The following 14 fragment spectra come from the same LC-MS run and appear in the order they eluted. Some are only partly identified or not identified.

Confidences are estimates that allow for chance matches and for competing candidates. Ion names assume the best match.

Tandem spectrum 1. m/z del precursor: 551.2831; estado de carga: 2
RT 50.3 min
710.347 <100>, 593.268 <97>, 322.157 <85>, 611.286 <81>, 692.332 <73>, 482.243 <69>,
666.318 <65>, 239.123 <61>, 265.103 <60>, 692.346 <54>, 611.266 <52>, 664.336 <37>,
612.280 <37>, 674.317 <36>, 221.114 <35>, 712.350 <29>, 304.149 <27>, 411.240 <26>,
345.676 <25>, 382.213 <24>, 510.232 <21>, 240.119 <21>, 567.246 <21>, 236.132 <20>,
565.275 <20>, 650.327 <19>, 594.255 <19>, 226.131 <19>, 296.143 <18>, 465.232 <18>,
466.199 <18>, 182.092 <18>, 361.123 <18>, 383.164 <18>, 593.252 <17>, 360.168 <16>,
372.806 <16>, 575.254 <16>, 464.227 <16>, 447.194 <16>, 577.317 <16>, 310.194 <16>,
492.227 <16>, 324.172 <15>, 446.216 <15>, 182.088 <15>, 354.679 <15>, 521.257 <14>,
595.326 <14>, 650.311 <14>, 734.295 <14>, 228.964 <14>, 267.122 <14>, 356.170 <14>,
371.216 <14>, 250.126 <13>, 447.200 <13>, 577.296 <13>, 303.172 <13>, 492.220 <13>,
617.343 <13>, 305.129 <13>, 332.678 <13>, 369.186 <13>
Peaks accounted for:
mz,ion
510.232,b5+
611.286,b6+
710.347,b7+
492.220,b5-H2O+
593.268,b6-H2O+
692.332,b7-H2O+
Best hit: DGVTHTVPIY, high
Mods: none; Chemical formula: C50H76N12O16; Monoisotopic mass: 1100.5502 Da

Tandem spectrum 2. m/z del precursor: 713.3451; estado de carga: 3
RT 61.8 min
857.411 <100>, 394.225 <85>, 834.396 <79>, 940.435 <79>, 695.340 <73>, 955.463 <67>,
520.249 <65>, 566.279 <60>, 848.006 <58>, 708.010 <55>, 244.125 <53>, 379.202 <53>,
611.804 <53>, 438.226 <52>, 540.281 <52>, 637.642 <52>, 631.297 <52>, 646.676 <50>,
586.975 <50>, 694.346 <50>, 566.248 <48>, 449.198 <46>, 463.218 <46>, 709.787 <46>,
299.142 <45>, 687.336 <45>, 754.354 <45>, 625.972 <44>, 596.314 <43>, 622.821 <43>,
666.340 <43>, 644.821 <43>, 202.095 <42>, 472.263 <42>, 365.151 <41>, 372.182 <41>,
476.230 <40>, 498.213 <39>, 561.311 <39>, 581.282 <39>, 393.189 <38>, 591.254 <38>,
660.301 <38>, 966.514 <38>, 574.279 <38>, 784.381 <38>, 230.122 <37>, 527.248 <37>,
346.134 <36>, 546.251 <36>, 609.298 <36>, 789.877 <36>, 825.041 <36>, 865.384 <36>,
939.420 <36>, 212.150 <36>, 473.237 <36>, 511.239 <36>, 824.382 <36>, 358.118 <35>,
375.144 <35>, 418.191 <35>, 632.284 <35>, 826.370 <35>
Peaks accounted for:
mz,ion
473.237,y3+
631.297,y5+
939.420,y8+
955.463,y16++
694.346,b6+
857.411,b7+
754.354,b13++
789.877,b14++
865.384,y7-NH3+
824.382,b15-H2O++
666.340,a6+
Best hit: DLSSKYYQTIGNHASYYK, high
Mods: none; Chemical formula: C97H140N24O31; Monoisotopic mass: 2137.0116 Da

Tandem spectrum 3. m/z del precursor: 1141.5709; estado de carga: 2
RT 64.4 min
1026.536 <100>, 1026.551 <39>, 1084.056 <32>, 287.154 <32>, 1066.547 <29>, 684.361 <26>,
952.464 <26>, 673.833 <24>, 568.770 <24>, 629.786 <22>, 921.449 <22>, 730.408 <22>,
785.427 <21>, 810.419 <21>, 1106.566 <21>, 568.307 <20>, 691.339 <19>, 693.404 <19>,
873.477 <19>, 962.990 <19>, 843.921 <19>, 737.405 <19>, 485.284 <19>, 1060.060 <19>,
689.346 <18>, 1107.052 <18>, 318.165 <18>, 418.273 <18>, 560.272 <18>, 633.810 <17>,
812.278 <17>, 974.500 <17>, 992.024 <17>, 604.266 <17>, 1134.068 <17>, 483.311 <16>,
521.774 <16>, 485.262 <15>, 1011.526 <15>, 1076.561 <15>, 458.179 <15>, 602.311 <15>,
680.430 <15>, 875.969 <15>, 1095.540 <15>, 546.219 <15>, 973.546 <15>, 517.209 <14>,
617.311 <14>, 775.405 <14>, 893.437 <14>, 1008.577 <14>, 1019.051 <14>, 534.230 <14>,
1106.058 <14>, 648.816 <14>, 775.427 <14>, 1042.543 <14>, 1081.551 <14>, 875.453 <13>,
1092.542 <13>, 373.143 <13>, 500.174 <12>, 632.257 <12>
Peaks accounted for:
mz,ion
318.165,y3+
689.346,y6+
873.477,y8+
1026.551,y17++
1084.056,y18++
534.230,b4+
775.405,b6+
875.453,b14++
517.209,b4-NH3+
921.449,b7-NH3+
Best hit: DDFRLKYENEVALRQSVEA, high
Mods: none; Chemical formula: C99H156N28O34; Monoisotopic mass: 2281.1339 Da

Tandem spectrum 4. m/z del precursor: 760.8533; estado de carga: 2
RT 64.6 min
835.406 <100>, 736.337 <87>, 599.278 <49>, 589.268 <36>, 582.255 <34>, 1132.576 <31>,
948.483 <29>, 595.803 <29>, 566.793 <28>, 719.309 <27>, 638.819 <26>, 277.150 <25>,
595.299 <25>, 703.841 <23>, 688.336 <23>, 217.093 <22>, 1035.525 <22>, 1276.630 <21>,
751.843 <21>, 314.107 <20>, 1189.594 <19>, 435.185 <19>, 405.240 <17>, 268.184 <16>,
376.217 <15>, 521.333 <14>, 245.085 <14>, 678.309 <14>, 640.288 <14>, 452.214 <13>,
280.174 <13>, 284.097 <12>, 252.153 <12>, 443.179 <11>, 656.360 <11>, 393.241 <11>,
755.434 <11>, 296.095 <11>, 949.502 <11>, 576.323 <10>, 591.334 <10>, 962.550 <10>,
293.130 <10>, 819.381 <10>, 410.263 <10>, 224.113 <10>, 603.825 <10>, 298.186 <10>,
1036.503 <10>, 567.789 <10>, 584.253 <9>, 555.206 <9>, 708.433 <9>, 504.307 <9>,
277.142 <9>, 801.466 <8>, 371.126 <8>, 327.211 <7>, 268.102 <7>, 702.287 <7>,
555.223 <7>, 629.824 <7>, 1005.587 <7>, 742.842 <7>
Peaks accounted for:
mz,ion
443.179,y3+
599.278,y4+
736.337,y5+
835.406,y6+
948.483,y7+
1035.525,y8+
1132.576,y9+
566.793,y9++
1189.594,y10+
595.299,y10++
1276.630,y11+
638.819,y11++
678.309,b12++
582.255,y4-NH3+
719.309,y5-NH3+
555.206,b6-H2O+
751.843,prec-H2O++
521.333,int VHRK
595.803,y10++ iso1
Best hit: DESGPSIVHRKC[+45.9877]F, high

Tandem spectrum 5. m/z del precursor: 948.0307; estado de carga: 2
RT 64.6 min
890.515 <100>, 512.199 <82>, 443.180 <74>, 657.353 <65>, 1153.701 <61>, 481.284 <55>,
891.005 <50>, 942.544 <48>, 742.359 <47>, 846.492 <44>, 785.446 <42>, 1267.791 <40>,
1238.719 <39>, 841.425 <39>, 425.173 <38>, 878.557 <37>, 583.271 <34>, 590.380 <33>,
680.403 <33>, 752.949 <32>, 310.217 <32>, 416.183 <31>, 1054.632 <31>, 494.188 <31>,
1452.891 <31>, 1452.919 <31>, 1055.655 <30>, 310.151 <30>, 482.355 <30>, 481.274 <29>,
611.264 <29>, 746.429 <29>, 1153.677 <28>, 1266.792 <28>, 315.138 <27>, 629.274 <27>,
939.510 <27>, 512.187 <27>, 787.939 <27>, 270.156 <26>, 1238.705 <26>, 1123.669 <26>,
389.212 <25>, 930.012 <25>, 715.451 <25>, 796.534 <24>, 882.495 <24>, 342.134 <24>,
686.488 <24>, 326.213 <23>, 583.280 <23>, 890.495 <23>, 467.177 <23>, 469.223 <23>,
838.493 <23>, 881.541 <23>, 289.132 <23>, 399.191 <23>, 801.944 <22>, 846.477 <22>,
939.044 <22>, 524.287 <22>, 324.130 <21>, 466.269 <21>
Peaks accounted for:
mz,ion
657.353,y7+
785.446,y8+
1054.632,y10+
1153.701,y11+
1266.792,y12+
1452.891,y14+
890.515,y17++
443.180,b4+
629.274,b6+
742.359,b7+
841.425,b8+
1238.705,b11+
512.199,b5-H2O+
611.264,b6-H2O+
801.944,b15-NH3++
939.510,prec-NH3++
481.274,int PGINV
1267.791,y12+ iso1
Best hit: DPETSVLVLRKPGINVAS, high
Mods: none; Chemical formula: C83H143N23O27; Monoisotopic mass: 1894.0524 Da

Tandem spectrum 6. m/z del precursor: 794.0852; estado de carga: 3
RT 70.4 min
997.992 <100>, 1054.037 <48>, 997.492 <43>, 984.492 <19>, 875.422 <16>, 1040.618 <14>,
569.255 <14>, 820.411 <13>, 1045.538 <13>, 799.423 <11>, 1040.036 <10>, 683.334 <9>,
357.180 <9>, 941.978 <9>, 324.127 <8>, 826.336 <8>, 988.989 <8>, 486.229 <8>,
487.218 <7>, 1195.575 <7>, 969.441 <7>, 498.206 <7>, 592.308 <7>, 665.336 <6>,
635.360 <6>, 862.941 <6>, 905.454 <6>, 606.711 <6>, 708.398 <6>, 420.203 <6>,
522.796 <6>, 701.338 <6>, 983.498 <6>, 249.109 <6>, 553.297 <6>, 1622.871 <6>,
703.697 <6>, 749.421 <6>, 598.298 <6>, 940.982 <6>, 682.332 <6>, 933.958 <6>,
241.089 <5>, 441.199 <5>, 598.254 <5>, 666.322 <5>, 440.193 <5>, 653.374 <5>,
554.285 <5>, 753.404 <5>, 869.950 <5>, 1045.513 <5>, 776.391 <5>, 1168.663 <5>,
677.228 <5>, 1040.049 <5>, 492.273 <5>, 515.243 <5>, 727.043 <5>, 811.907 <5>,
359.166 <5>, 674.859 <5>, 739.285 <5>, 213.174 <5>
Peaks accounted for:
mz,ion
357.180,b3+
486.229,b4+
799.423,b7+
1040.618,b9+
1168.663,b10+
753.404,b13++
997.492,b18++
1054.037,b19++
1195.575,y12-NH3+
569.255,b5-H2O+
682.332,b6-H2O+
683.334,b6-NH3+
988.989,b18-NH3++
1045.513,b19-NH3++
997.992,b18++ iso1
Best hit: DLQETLVKIQAEHSESGQLVGV, high
Mods: none; Chemical formula: C102H170N28O37; Monoisotopic mass: 2379.2282 Da

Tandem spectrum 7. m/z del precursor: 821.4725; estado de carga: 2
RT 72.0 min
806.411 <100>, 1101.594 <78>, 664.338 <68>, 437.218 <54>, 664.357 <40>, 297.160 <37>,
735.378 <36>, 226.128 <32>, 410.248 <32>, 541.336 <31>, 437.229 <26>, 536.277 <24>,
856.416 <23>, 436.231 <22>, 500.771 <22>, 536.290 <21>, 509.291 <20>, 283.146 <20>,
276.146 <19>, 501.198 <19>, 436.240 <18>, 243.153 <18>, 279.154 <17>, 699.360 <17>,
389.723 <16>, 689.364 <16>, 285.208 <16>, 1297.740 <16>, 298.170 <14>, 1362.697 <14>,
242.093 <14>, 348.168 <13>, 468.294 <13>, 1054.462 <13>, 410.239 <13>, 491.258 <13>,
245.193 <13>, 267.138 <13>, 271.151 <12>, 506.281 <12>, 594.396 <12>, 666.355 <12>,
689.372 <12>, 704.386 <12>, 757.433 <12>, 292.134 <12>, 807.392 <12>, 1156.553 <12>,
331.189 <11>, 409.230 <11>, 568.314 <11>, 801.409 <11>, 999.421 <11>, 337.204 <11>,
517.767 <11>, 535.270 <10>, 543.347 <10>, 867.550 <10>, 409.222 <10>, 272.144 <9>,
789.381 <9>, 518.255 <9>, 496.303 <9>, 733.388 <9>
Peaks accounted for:
mz,ion
541.336,y5+
437.218,b4+
536.277,b5+
664.338,b7+
735.378,b8+
806.411,b9+
1101.594,b12+
410.239,int PQAL
Best hit: DAIHVGAAAPVVPQALI, high
Mods: none; Chemical formula: C75H124N20O21; Monoisotopic mass: 1640.9250 Da

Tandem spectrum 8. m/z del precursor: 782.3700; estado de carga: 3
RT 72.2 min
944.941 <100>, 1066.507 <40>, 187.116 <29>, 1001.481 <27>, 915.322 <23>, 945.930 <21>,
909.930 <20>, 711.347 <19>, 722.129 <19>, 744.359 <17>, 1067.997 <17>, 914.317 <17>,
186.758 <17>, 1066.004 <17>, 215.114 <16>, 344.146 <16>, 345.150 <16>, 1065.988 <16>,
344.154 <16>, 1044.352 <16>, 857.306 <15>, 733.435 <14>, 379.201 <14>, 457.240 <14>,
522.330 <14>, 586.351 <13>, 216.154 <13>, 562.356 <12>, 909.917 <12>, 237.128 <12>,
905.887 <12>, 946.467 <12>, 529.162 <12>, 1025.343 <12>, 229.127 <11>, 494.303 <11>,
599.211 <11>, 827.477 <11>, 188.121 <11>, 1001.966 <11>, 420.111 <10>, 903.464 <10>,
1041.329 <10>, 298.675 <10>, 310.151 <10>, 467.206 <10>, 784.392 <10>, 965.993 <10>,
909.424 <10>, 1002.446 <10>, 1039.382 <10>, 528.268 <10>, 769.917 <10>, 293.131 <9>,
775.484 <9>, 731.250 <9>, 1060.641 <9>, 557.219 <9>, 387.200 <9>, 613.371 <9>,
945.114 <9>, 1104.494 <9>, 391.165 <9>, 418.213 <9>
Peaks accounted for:
mz,ion
599.211,y5+
914.317,y8+
909.424,y15++
944.941,y16++
1001.481,y17++
1066.004,y18++
344.146,b3+
528.268,b5+
1025.343,y9-H2O+
909.930,y15++ iso1
1066.507,y18++ iso1
Best hit: DVEIATYRKLLEGEEC[+45.9877]RMSG, high

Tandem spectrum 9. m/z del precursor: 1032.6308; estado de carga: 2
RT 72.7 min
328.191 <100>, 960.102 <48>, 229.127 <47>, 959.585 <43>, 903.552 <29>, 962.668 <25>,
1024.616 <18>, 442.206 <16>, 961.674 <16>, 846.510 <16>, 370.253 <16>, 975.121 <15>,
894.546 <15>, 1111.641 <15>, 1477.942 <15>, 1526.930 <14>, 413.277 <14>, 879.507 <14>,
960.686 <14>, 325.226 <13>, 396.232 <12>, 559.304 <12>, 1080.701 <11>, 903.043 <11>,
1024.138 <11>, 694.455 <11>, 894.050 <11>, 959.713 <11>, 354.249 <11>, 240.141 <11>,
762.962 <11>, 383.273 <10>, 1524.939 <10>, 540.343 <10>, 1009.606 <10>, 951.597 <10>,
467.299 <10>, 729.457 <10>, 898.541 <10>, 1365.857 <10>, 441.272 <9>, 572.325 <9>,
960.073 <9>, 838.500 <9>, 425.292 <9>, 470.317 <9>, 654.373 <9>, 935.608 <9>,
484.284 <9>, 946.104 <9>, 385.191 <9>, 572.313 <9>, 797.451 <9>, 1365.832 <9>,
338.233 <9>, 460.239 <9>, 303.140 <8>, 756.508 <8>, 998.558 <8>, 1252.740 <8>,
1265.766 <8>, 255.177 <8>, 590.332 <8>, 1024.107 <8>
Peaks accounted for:
mz,ion
1524.939,y14+
762.962,y14++
975.121,y18++
328.191,b3+
441.272,b4+
540.343,b5+
654.373,b7+
998.558,b10+
1111.641,b11+
846.510,b16++
903.043,b17++
959.585,b18++
894.050,b17-H2O++
894.546,b17-NH3++
413.277,a4+
1024.107,prec-NH3++
694.455,int PKVQKL
1024.616,prec-NH3++ iso1
Best hit: DLVLVGGSTRIPKVQKLLQ, high; else DIVLVGGSTRIPKVQKLLQ, very low
I/L variants: identical fragment masses.
Mods: none; Chemical formula: C93H166N26O26; Monoisotopic mass: 2063.2467 Da

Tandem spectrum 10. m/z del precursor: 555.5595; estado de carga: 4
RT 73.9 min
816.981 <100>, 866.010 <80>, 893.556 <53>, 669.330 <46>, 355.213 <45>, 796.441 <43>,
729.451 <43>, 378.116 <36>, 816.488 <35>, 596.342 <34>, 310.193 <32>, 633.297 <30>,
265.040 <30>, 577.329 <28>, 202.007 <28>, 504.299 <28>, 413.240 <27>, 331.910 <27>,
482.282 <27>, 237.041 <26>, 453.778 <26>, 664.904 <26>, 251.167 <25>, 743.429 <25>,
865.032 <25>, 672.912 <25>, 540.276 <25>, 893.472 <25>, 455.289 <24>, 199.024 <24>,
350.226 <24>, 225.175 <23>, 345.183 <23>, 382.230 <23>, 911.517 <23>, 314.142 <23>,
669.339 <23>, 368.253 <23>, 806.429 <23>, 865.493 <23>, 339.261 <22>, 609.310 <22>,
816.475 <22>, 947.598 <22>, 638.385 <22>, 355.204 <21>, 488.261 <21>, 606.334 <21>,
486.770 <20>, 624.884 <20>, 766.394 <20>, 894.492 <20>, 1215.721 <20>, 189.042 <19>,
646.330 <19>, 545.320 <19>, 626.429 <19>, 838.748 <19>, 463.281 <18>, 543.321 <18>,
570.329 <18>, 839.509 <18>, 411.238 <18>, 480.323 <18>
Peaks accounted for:
mz,ion
816.488,y14++
378.116,b3+
947.598,y8-NH3+
237.041,a2+
Best hit: DC[+45.9877]ILPPTRPTDKPLRLPLQ, low

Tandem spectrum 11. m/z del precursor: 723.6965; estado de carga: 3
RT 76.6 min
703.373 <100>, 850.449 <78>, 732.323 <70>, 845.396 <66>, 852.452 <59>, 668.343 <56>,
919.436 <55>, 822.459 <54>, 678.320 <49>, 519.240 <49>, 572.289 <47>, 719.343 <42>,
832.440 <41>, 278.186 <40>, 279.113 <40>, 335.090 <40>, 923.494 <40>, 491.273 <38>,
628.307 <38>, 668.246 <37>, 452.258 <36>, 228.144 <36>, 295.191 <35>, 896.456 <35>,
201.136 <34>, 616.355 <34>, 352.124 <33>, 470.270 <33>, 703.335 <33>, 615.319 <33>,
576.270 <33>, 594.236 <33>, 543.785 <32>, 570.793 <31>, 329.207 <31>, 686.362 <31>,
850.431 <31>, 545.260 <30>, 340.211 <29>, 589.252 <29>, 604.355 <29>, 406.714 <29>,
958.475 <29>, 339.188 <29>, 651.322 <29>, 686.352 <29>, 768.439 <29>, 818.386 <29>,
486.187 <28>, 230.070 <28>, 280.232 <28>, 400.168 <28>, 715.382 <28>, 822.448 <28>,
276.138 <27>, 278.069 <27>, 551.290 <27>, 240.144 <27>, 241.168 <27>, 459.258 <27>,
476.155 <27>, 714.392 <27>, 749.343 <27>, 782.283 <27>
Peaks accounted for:
mz,ion
576.270,y10++
276.138,b2+
616.355,b5+
703.373,b6+
850.449,b7+
651.322,y12-H2O++
686.352,b6-NH3+
832.440,b7-H2O+
551.290,b10-H2O++
822.459,a7+
Best hit: M[+15.9949]KLNISFPATGC[+45.9877]QKLIEVD, high

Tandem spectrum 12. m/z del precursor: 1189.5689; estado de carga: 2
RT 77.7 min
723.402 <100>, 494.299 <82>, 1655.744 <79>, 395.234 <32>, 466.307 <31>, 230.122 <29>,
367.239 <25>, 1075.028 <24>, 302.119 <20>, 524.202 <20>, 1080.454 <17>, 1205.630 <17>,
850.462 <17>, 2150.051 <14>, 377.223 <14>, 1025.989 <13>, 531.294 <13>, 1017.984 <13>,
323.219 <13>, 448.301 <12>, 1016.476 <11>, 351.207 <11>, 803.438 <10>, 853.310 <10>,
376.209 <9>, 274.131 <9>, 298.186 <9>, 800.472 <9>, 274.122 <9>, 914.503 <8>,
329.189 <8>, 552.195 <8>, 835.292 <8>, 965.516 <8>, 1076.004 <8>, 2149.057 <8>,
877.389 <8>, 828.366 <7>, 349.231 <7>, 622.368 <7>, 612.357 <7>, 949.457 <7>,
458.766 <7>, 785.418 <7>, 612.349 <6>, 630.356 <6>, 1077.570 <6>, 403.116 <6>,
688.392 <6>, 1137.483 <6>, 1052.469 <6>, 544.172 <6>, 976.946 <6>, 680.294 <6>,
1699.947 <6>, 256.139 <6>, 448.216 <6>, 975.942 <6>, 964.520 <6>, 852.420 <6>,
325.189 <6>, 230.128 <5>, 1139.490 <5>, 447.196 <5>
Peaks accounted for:
mz,ion
723.402,y8+
964.520,y19++
302.119,b2+
853.310,b7+
1080.454,b9+
1137.483,b10+
1655.744,b14+
828.366,b14++
975.942,b17++
2149.057,b19+
1075.028,b19++
835.292,b7-H2O+
1016.476,b18-H2O++
274.122,a2+
1052.469,a9+
494.299,int PPTVV
531.294,int PTGFK
2150.051,b19+ iso1
Best hit: DWC[+45.9877]PTGFKVGINYQPPTVVPGG, high

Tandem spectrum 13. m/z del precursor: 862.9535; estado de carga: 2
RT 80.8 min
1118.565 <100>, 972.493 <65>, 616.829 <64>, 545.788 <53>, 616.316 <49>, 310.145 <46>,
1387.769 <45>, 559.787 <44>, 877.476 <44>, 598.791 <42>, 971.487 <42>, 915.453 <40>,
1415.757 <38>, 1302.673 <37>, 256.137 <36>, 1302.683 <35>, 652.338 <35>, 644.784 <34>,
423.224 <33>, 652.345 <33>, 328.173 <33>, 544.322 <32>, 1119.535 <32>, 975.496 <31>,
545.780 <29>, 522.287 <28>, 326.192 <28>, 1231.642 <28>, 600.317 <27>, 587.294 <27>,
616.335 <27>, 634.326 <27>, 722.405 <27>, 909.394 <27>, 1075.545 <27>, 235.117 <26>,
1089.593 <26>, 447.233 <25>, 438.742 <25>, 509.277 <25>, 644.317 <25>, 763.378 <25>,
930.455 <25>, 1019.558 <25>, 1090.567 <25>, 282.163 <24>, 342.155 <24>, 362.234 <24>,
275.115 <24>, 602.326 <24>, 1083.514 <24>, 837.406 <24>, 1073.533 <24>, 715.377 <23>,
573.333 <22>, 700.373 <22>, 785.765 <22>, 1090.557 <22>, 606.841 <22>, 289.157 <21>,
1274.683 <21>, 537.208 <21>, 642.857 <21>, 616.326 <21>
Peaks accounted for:
mz,ion
310.145,y3+
423.224,y4+
971.487,b9+
1118.565,b10+
559.787,b10++
1231.642,b11+
616.326,b11++
1302.683,b12+
1415.757,b13+
1090.567,a10+
1274.683,a12+
1387.769,a13+
Best hit: DVINSRTQGFLALFSG, high
Mods: none; Chemical formula: C77H121N21O24; Monoisotopic mass: 1723.8893 Da

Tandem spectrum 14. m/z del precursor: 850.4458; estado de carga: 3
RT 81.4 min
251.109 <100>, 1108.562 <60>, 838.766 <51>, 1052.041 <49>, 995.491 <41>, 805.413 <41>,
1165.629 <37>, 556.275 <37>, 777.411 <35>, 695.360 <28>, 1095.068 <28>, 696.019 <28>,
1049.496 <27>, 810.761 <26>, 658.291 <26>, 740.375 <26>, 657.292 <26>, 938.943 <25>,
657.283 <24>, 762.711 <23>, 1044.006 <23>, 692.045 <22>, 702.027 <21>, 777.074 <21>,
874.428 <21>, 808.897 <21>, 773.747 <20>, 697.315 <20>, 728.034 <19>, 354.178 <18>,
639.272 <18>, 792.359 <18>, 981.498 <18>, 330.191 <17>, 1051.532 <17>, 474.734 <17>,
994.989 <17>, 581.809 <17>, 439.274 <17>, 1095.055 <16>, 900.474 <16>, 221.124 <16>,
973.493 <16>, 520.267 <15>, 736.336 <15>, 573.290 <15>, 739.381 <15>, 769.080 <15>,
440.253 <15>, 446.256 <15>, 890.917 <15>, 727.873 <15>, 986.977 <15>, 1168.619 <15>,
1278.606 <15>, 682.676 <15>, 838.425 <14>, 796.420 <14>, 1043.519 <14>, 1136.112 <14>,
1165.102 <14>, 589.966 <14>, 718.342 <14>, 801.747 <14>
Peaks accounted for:
mz,ion
1136.112,y19++
657.283,b5+
474.734,b7++
1049.496,b8+
874.428,b14++
994.989,b16++
1051.532,b17++
1108.562,b18++
1165.102,b19++
639.272,b5-H2O+
573.290,b9-NH3++
808.897,b13-NH3++
Best hit: DYSKYYKTIDDLKNQILNLTT, high
Mods: none; Chemical formula: C115H181N27O38; Monoisotopic mass: 2548.3061 Da

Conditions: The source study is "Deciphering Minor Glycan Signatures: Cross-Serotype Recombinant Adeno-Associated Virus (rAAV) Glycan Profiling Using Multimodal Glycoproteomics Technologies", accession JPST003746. enzyme=Asp-N. The mass spectrometer was timsTOF fleX MALDI-2.